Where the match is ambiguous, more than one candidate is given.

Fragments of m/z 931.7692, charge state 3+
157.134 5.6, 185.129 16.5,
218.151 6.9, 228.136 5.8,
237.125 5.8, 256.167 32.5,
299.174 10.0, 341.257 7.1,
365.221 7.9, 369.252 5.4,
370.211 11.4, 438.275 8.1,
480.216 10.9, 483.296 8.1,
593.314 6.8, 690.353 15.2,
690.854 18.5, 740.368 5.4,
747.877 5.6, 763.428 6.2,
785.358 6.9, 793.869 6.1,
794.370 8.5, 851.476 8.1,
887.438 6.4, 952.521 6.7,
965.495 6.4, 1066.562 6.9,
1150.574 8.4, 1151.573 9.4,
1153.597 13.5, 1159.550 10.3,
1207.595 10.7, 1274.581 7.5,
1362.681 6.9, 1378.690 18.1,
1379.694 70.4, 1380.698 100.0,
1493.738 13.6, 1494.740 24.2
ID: HTGPGILSMANAGPNTN[+0.9840]GSQFFIC[+58.0055]TAK
Match confidence: fairly confident
Modifications: deamidation on N17 and carboxymethylation on C24
Precursor mass error: -1.4 ppm
Protein: Peptidyl-prolyl cis-trans isomerase A (Ppia, P17742)
Location: 92-118
Taxon: Mus musculus
Order not fixed by the main ion series: H1-A10, N11-A12, P14-T16, G18-Q20, F22-I23, C24-T25, A26-K27
Interpreted peaks:
218.151,y2
480.216,y4
740.368,y6
785.358,y14-NH3 2+
793.869,y14 2+
794.370,y14 2+ iso1
887.438,y7
965.495,b10
1150.574,b12
1151.573,b12 iso1
1159.550,y10
1207.595,b13
1274.581,y11

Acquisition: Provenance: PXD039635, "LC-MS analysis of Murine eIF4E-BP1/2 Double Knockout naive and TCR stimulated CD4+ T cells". Biological source: Mus musculus. Conditions of this sample: material: CD4+ T cells. Digestion enzyme: trypsin. MS/MS acquired on Orbitrap Fusion.